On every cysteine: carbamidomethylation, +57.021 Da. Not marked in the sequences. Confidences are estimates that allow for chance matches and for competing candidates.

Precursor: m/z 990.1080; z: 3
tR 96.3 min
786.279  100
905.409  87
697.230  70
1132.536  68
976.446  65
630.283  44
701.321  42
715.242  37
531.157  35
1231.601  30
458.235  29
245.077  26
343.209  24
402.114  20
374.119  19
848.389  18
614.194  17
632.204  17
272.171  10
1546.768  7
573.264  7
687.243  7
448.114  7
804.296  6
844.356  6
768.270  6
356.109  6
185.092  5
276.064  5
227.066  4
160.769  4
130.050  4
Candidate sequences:
1. CDDEGTTALVCDNGSGLVKAGFAGDDAPR | 0.90
Modified residues: only the fixed ones
Theoretical neutral mass: 2967.2975 Da
Precursor error: +1.6 ppm
Matched intensity: 40%
Bonds covered: 10 of 28
Protein match: ACTC protein (Actc1, Q9CXK3)
Species: Mus musculus
Assignments: y(2) 272.171, b(2) 276.064, y(3) 343.209, y(4) 458.235, y(5) 573.264, y(6) 630.283, y(7) 701.321, y(8) 848.389, y(9) 905.409, y(10) 976.446

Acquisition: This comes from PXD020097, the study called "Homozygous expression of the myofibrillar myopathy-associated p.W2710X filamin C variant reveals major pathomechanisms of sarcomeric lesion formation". Sample source (organism): Mus musculus. The protease used was trypsin. The instrument in this experiment was Q Exactive.